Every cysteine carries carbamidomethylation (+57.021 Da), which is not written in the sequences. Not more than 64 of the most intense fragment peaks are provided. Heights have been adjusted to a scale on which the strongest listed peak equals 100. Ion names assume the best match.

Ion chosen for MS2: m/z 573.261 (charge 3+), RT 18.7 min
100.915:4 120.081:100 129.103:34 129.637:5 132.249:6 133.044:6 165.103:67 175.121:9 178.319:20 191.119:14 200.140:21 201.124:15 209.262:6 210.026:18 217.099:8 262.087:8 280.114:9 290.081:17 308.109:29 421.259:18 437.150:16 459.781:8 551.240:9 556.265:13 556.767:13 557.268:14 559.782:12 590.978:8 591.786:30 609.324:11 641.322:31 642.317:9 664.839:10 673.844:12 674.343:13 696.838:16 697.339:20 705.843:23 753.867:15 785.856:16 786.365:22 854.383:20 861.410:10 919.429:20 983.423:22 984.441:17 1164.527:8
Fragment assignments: {"imm F": 120.081, "imm C(cam)": 133.044, "y_1": 175.121, "internal-AK": 200.140, "internal-CE-CO": 262.087, "a_2": 280.114, "internal-CE": 290.081, "b_2": 308.109, "y_3": 421.259, "b_3": 437.150, "y_9^2": 556.265, "y_9^2 13C": 556.767, "y_9^2 13C2": 557.268, "y_10^2": 591.786, "y_11-CH4SO^2": 609.324, "y_11^2": 641.322, "y_12-CH4SO^2": 673.844, "y_12-CH4SO^2 13C": 674.343, "y_12-H2O^2": 696.838, "y_12-NH3^2": 697.339, "y_12^2": 705.843, "y_13^2": 785.856, "y_7": 854.383, "y_8-CH4SO": 919.429, "y_8": 983.423}
Candidate: FCEVAKENGM(+15.99)DVFR
How sure: 0.99
Close rivals: -
Modified residues: oxidation on M10
Formula: C73H112N20O24S2
Calculated mass: 1716.7600 Da
Matched intensity: 61%
Bonds covered: 9 of 13
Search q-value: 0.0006
From protein: Pyruvate carboxylase, mitochondrial (PC, P11498)
Measured neutral mass: 1716.761 Da
Order not shown by the fragments: N8-D11, V12-F13

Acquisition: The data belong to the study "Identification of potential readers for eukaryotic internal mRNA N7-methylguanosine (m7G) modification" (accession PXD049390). Organism(s): Homo sapiens. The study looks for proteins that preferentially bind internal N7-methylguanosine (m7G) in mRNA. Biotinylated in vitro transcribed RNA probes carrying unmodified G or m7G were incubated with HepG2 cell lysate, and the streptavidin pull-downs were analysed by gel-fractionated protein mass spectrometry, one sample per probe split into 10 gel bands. Conditions of this sample: strain: HepG2; material: cell lysate; extract: biotinylated RNA probe streptavidin pull-down; fraction: gel band 02. The protease used was trypsin. Tandem mass spectra were obtained on Orbitrap Fusion Lumos.